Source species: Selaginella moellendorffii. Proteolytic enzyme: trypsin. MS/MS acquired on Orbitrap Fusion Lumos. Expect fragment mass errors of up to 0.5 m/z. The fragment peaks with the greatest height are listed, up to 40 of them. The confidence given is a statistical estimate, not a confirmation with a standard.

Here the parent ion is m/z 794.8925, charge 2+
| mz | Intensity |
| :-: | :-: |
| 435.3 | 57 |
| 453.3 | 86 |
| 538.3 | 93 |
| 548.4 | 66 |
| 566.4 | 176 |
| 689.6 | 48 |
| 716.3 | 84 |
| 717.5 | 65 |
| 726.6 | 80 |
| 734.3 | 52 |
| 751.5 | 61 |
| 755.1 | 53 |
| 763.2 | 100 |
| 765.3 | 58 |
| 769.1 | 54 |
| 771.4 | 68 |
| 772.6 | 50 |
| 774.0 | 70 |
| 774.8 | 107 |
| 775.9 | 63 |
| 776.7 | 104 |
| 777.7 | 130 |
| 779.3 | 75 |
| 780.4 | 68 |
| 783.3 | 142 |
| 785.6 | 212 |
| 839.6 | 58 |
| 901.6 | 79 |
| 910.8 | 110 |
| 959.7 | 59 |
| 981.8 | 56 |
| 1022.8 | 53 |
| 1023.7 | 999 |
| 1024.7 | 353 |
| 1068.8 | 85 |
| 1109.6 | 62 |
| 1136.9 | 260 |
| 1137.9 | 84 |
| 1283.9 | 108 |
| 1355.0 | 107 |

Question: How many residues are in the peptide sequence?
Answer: Residue count: 14.

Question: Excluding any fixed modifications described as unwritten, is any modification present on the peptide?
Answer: Yes, it has oxidation on M2 and oxidation on M7.

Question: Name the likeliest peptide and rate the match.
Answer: SM[Oxidation]AFLPM[Oxidation]DLASVFK
Posterior probability: 99%

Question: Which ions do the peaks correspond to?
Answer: 435.3 (b4-H2O), 453.3 (b4), 538.3 (a5), 548.4 (b5-H2O), 566.4 (b5), 751.5 (y13 2+), 1023.7 (y9), 1024.7 (y9 isotope), 1109.6 (b10), 1136.9 (y10), 1137.9 (y10 isotope), 1283.9 (y11), 1355.0 (y12)

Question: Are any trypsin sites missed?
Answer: No site was missed.

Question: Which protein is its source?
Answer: S1 motif domain-containing protein (SELMODRAFT_163123, D8TDF3), residues 143 to 156 (shared; other genes: 1).